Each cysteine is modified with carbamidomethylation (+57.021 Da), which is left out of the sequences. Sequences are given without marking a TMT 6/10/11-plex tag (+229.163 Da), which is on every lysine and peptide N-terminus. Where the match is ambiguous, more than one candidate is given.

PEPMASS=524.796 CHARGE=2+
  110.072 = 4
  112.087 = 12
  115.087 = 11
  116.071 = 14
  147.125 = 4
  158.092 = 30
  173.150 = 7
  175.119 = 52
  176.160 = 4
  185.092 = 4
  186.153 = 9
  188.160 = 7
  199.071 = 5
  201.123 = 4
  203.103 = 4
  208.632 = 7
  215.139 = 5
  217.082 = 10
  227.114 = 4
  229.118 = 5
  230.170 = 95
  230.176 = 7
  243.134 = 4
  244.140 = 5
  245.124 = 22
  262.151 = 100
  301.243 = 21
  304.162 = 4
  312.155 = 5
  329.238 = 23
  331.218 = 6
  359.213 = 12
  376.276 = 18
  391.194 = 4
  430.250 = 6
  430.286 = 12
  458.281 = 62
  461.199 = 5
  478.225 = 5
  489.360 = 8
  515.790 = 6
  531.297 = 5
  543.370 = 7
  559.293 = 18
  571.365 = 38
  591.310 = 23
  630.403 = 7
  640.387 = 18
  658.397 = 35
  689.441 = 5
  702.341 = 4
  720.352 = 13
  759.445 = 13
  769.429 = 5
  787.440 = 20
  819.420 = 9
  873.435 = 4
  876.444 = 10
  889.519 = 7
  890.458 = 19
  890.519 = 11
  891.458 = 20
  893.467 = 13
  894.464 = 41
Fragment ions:
175.119,y1
262.151,y2
391.194,y3
478.225,y4
591.310,y5
720.352,y6
329.238,b1
458.281,b2
571.365,b3
658.397,b4
787.440,b5
158.092,y1-NH3
244.140,y2-H2O
245.124,y2-NH3
461.199,y4-NH3
702.341,y6-H2O
640.387,b4-H2O
769.429,b5-H2O
301.243,a1
430.286,a2
543.370,a3
630.403,a4
759.445,a5
515.790,prec-H2O^2
199.071,internal SE-H2O
201.123,internal LS
215.139,internal EL-CO
217.082,internal SE
243.134,internal EL
112.087,imm(R-NH3)
230.170,whole tag
First choice: VELSESR
Estimated confidence: 99%
Monoisotopic mass: 1047.5763 Da; Backbone bonds with an ion: 6 of 6; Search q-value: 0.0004; Order not fixed by the main ion series: none

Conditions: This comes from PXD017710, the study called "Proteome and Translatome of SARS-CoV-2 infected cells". The sample analysed here came from Homo sapiens. Conditions of this sample: run type: fraction series; material: cells; fraction: 2. Proteolysis was carried out with trypsin. The measurements used Q Exactive HF as the mass spectrometer and HCD for fragmentation.